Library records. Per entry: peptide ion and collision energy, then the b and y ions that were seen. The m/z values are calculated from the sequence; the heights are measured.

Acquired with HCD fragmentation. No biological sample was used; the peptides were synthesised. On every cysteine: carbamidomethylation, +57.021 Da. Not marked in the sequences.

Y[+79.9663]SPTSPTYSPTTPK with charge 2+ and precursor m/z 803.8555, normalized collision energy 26
<peaks>
(244.166,11) "y2+"
(331.069,3) "b2+"
(345.213,2) "y3+"
(428.122,1) "b3+"
(496.258,3) "y9++"
(529.169,12) "b4+"
(539.774,4) "y10++"
(543.314,9) "y5+"
(616.201,8) "b5+"
(630.346,12) "y6+"
(638.825,100) "y12++"
(682.341,4) "y13++"
(793.409,3) "y7+"
(894.457,3) "y8+"
(977.365,2) "b8+"
(991.509,81) "y9+"
(1064.397,2) "b9+"
(1078.542,38) "y10+"
(1179.589,5) "y11+"
(1276.642,4) "y12+"
(1363.545,1) "b12+"
</peaks>

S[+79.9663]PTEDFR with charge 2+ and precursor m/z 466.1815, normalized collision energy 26
<peaks>
(175.119,6) "y1+"
(265.058,9) "b2+"
(322.187,100) "y2+"
(334.156,1) "y5++"
(366.106,1) "b3+"
(382.682,15) "y6++"
(437.214,21) "y3+"
(566.257,26) "y4+"
(610.176,1) "b5+"
(667.305,13) "y5+"
(764.357,4) "y6+"
</peaks>

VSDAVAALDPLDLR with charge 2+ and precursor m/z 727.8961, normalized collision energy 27
<peaks>
(175.119,2) "y1+"
(187.108,4) "b2+"
(288.203,17) "y2+"
(302.135,14) "b3+"
(373.172,58) "b4+"
(403.230,1) "y3+"
(472.240,20) "b5+"
(543.277,11) "b6+"
(613.367,60) "y5+"
(614.314,6) "b7+"
(727.398,7) "b8+"
(728.394,46) "y6+"
(841.478,36) "y7+"
(912.515,51) "y8+"
(983.552,100) "y9+"
(1082.620,20) "y10+"
(1153.658,4) "y11+"
(1268.684,3) "y12+"
</peaks>

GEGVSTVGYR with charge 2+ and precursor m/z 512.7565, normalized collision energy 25
<peaks>
(175.119,2) "y1+"
(187.071,24) "b2+"
(244.093,19) "b3+"
(338.182,2) "y2+"
(341.680,2) "y6++"
(343.161,16) "b4+"
(395.204,16) "y3+"
(419.725,2) "y8++"
(430.193,2) "b5+"
(494.272,10) "y4+"
(595.320,15) "y5+"
(682.352,100) "y6+"
(781.420,6) "y7+"
(838.442,39) "y8+"
</peaks>

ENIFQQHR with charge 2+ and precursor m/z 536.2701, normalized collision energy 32
<peaks>
(175.119,20) "y1+"
(244.093,56) "b2+"
(284.651,2) "y4++"
(312.178,21) "y2+"
(357.177,11) "b3+"
(358.185,18) "y5++"
(414.727,12) "y6++"
(440.236,28) "y3+"
(471.749,6) "y7++"
(504.245,1) "b4+"
(568.295,58) "y4+"
(715.363,100) "y5+"
(828.448,25) "y6+"
(942.490,2) "y7+"
</peaks>

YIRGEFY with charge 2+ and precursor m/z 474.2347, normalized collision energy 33
<peaks>
(182.081,60) "y1+"
(277.155,2) "b2+"
(310.164,3) "b5++"
(329.150,8) "y2+"
(433.256,8) "b3+"
(490.277,4) "b4+"
(619.320,100) "b5+"
(671.315,25) "y5+"
(766.388,44) "b6+"
(784.399,13) "y6+"
</peaks>

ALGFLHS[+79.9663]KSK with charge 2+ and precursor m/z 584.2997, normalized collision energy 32
<peaks>
(147.113,19) "y1+"
(185.128,33) "b2+"
(234.145,15) "y2+"
(242.150,100) "b3+"
(362.240,8) "y3+"
(389.218,14) "b4+"
(390.194,2) "y6++"
(463.728,4) "y7++"
(492.239,15) "y8++"
(502.302,2) "b5+"
(511.247,3) "b9++"
(529.238,4) "y4+"
(548.781,6) "y9++"
(639.361,7) "b6+"
(666.297,7) "y5+"
(779.381,7) "y6+"
(983.471,16) "y8+"
</peaks>